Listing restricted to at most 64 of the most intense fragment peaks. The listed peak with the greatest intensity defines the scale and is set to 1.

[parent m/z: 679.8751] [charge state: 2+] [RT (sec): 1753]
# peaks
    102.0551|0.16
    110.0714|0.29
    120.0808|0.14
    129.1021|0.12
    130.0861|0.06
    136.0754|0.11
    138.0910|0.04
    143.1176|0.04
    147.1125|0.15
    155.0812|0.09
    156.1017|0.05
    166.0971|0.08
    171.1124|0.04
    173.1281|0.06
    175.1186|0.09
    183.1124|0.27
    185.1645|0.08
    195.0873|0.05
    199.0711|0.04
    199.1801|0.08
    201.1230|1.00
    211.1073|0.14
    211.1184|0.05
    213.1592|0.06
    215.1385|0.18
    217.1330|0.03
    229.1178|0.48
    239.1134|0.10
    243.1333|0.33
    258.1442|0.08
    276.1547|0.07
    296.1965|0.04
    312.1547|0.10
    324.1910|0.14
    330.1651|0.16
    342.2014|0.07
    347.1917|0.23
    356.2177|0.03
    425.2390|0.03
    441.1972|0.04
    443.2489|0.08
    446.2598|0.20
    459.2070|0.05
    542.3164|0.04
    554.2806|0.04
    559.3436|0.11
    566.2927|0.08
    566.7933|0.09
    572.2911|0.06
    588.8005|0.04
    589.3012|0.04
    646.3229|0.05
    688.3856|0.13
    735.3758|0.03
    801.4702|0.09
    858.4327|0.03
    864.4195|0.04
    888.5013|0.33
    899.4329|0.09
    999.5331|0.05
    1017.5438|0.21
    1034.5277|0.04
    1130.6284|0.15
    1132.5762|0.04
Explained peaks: 147.1125 (y1 +K) | 276.1547 (y2 +E) | 347.1917 (y3 +A) | 446.2598 (y4 +V) | 559.3436 (y5 +I) | 688.3856 (y6 +E) | 801.4702 (y7 +L) | 888.5013 (y8 +S) | 1017.5438 (y9 +E) | 1130.6284 (y10 +L) | 229.1178 (b2 +EV) | 342.2014 (b3 +L) | 129.1021 (y1-H2O) | 130.0861 (y1-NH3) | 258.1442 (y2-H2O) | 330.1651 (y3-NH3) | 542.3164 (y5-NH3) | 999.5331 (y9-H2O) | 211.1073 (b2-H2O) | 324.1910 (b3-H2O) | 102.0551 (a1) | 201.1230 (a2) | 143.1176 (internal-VA-CO) | 171.1124 (internal-VA) | 185.1645 (internal-VL-CO) | 213.1592 (internal-VL) | 215.1385 (internal-LE-CO) | 243.1333 (internal-LE) | 356.2177 (internal-LEI) | 443.2489 (internal-LESL) | 459.2070 (internal-ESLE)
First choice: EVLESLEIVAEK [0.99]
Formula: C60H103N13O22
Error: +1.2 ppm
Bonds covered: 10 of 11
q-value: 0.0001
Species: Acetivibrio thermocellus
Residues the ladder does not order: E1-V2

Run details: Sample conditions: organism: SEM1b microbial consortium (Ruminiclostridium thermocellum, Coprothermobacter proteolyticus, Methanothermobacter thermautotrophicus and others); material: cells from culture; medium: spruce cellulose medium; time: 18 h. Proteolytic enzyme: trypsin. For these measurements the instrument was Q Exactive and fragmentation was done by HCD.